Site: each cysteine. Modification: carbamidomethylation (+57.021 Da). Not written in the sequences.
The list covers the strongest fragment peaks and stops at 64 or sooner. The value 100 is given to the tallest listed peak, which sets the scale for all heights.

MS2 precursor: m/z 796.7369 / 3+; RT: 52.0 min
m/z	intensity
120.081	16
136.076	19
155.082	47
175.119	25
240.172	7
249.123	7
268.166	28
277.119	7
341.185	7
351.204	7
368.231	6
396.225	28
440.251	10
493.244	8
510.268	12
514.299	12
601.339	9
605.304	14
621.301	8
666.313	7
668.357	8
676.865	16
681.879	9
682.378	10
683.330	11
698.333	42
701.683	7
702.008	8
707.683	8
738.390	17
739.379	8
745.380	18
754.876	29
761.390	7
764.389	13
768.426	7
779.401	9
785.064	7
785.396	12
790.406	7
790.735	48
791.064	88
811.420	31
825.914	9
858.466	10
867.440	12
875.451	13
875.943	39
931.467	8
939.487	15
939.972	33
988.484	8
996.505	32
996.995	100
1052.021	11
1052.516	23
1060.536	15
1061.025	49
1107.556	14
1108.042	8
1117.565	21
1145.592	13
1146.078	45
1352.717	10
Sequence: PGLQNQQ(+0.98)LLGERGEEHSPLER
P(correct): 0.70
Close rivals: PGLQNQ(+0.98)QLLGERGEEHSPLER [0.25]
The doubt is over which residue is modified.
Source protein: Voltage-dependent L-type calcium channel subunit beta-3 (CACNB3, P54284) | Residues: 377-397 | Measured neutral mass: 2387.189 Da
Marked peaks under the best match: y17++ = 996.995, p-NH3+++ = 791.064, y18++ = 1061.025, p-H2O+++ = 790.735, b2 = 155.082, y20++ = 1146.078, y12++ = 698.333, y15++ = 875.943, y16++ = 939.972, y14++ = 811.420, y13++ = 754.876, b3 = 268.166, b4 = 396.225, y1 = 175.119, y18-NH3++ = 1052.516, y19++ = 1117.565, y19+++ = 745.380, y6 = 738.390, b20++ = 1107.556, y10++ = 605.304, y20+++ = 764.389, b5 = 510.268, y4 = 514.299, y7 = 867.440, y18-H2O++ = 1052.021, y5 = 601.339, b15++ = 825.914, b6-NH3 = 621.301, b5-NH3 = 493.244, y18+++ = 707.683, y16-NH3++ = 931.467, b12++ = 668.357, y17-NH3++ = 988.484, b14++ = 761.390, a3 = 240.172, a4 = 368.231

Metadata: The sample originates from Homo sapiens. Note that fragmentation was by HCD.